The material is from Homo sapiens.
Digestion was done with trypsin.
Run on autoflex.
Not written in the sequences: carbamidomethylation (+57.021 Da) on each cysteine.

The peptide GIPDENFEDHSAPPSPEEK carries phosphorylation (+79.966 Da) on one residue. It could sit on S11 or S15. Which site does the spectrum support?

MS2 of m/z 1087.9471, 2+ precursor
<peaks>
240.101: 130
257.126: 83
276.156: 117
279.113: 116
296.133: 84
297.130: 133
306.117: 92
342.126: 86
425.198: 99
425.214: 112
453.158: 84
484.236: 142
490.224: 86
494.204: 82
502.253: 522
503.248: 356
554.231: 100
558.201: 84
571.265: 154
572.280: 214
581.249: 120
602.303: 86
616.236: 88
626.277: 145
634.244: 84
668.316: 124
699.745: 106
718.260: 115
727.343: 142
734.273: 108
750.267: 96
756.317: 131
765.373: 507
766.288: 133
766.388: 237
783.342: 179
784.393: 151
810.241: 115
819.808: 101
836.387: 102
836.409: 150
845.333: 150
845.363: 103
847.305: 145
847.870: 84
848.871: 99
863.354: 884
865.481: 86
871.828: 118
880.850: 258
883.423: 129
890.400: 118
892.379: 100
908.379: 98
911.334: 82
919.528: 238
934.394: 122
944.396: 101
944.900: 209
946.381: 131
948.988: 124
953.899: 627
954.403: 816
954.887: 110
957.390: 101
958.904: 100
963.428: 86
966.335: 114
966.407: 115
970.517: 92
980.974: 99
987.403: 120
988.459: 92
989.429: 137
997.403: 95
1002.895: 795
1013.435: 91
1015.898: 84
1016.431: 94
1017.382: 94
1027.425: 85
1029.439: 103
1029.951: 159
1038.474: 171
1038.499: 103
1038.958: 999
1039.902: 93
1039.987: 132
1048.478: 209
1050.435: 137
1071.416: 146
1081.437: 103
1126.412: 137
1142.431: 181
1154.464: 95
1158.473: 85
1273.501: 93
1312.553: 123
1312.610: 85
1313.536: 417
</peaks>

Take y6 at 766.288, y7 at 863.354 and b12 at 1312.553: this evidence fits S15 and not S11. The residue carrying it is S15: GIPDENFEDHSAPPS(ph)PEEK.

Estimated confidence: confident, 99%
Peak labels: 276.156 = y2 +EK, 502.253 = y4 +PE, 766.288 = y6 +PS(ph), 863.354 = y7 +P, 934.394 = y8 +A, 1158.473 = y10 +HS, 1273.501 = y11 +D, 1002.895 = y17^2, 626.277 = b6, 1154.464 = b10, 1312.553 = b12 +SA, 484.236 = y4-18, 571.265 = y5-98, 668.316 = y6-98, 765.373 = y7-98, 845.333 = y7-18, 836.409 = y8-98, 783.342 = y14-98^2, 847.870 = y15-98^2, 953.899 = y17-98^2, 1050.435 = y18-18^2, 756.317 = b7-17, 1038.958 = precursor-98^2, 296.133 = HSA internal, 342.126 = PDE internal, 954.403 = y17-98^2 M+1